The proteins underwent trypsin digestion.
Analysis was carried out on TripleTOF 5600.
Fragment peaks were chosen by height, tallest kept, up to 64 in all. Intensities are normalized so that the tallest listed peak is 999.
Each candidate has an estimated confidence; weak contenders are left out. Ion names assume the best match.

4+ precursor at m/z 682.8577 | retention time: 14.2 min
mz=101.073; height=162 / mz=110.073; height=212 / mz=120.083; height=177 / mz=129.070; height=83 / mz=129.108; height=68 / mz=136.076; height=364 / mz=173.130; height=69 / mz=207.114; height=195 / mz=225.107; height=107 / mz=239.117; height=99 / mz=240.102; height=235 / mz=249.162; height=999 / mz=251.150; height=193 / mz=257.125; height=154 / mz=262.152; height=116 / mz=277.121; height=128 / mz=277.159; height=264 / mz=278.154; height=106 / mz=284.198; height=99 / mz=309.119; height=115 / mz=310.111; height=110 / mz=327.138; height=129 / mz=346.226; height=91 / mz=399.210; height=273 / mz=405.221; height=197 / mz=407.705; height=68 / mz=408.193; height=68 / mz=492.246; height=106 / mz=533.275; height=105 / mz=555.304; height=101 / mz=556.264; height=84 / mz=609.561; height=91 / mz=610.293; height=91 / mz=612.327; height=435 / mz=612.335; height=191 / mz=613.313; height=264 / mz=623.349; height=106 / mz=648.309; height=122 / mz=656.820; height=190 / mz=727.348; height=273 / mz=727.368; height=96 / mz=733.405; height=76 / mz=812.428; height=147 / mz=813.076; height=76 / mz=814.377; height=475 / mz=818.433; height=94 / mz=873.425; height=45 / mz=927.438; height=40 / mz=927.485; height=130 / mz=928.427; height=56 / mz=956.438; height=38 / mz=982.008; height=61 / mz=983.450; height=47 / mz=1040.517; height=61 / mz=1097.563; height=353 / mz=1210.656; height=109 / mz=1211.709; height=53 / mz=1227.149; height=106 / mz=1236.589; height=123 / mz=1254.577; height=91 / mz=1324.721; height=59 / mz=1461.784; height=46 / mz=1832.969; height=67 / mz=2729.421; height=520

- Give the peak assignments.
  262.152 -> y2 +SR, 399.210 -> y3 +H, 555.304 -> y5 +GV, 278.154 -> y5++, 612.327 -> y6 +G, 727.348 -> y7 +D, 814.377 -> y8 +S, 1097.563 -> y11 +GLL, 1210.656 -> y12 +I, 1832.969 -> y18, 277.159 -> b2 +YI, 405.221 -> b3 +Q, 533.275 -> b4 +Q, 249.162 -> a2, 251.150 -> int(LH), 257.125 -> int(QQ), 284.198 -> int(LIG), 110.073 -> Imm-H, 120.083 -> Imm-F, 136.076 -> Imm-Y

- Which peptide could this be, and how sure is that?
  {"YIQQSFETGTLHLIGLLSDGGVHSR": 0.99}

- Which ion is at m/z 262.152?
  m/z 262.152 is y2: the last 2 residues (SR), charge 1+.

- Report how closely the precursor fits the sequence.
  The theoretical value, m/z 682.8568, yields a relative error of +1.3 ppm.

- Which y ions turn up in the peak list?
  y2, y3, y5, y6, y7, y8, y11, y12 and y18.